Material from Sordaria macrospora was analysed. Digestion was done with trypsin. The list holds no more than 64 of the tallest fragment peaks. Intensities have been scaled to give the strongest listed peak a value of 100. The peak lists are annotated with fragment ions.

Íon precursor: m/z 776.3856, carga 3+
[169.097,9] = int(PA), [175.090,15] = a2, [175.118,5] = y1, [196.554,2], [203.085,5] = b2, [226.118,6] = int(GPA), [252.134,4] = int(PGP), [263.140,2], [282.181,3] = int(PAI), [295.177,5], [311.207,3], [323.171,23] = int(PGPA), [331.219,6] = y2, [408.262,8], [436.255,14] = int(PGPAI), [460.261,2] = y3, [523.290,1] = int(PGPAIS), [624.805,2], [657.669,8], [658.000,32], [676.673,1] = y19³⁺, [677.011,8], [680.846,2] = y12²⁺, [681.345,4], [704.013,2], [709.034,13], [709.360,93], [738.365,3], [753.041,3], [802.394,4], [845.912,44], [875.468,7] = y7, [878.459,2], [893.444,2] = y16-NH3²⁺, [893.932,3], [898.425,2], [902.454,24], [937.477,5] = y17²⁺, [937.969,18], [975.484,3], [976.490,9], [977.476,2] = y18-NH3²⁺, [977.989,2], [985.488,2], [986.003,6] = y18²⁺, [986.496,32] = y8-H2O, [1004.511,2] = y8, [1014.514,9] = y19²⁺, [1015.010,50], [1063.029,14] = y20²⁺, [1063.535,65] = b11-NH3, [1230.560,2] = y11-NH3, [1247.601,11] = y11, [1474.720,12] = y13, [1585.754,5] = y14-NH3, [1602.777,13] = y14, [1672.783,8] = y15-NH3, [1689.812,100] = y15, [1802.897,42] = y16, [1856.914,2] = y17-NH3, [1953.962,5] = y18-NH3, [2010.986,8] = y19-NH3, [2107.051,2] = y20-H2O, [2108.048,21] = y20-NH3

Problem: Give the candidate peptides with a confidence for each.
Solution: AMPGPAISQNIGGEEGTKEERR
Conf.: 99%